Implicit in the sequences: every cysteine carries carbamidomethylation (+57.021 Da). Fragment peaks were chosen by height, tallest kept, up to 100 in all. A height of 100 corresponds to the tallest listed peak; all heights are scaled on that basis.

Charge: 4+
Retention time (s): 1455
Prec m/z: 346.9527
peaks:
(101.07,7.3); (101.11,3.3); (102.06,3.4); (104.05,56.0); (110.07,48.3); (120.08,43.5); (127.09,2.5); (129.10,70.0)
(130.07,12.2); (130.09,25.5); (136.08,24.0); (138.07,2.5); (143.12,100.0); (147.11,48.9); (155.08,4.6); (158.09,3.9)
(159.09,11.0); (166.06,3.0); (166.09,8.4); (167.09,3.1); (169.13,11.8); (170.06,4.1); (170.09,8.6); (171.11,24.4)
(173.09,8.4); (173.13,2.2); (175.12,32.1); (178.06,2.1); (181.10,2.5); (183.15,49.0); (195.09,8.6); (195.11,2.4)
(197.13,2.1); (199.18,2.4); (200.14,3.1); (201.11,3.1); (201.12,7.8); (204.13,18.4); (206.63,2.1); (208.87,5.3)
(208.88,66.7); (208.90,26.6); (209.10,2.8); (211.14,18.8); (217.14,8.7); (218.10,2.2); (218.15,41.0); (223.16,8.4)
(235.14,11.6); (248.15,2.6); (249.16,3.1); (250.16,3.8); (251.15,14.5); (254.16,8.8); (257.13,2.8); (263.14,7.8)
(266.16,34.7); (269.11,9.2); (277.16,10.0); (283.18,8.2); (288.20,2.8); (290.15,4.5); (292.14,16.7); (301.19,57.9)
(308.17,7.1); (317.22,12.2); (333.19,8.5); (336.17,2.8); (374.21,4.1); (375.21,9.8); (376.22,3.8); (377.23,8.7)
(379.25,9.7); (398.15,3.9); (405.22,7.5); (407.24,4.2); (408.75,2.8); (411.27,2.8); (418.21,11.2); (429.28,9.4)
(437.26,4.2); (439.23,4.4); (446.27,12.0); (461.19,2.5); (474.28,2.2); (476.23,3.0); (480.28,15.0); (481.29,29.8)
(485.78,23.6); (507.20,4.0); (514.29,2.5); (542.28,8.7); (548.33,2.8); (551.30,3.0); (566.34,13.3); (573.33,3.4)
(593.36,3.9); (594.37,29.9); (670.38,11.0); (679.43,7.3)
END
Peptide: IGIMPGHIHKPGK (almost certain)
Mods: none | Calculated mass: 1383.7809 Da | Precursor error: +0.6 ppm | Bonds covered: 11 of 12 | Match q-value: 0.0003
Fragment annotation: 101.11 imm(K) | 104.05 imm(M) | 110.07 imm(H) | 129.10 y1-H2O | 130.09 y1-NH3 | 143.12 a2 | 147.11 y1 | 171.11 b2 | 204.13 y2 | 283.18 y3-H2O | 292.14 int PGH | 301.19 y3 | 308.17 int GHI | 379.25 int IHK | 405.22 int PGHI | 408.75 y7++ | 411.27 y4-H2O | 429.28 y4 | 437.26 y8++ | 485.78 y9++ | 542.28 int PGHIH | 551.30 y10++ | 566.34 y5 | 670.38 int PGHIHK | 679.43 y6

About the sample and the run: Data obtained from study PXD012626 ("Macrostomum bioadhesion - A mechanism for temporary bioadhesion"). The sample derives from Macrostomum lignano. Sample conditions: strain: DV1; material: tail tissue; extract: deglycosylated. Digestion: trypsin. The measurements used Q Exactive as the mass spectrometer and HCD for fragmentation.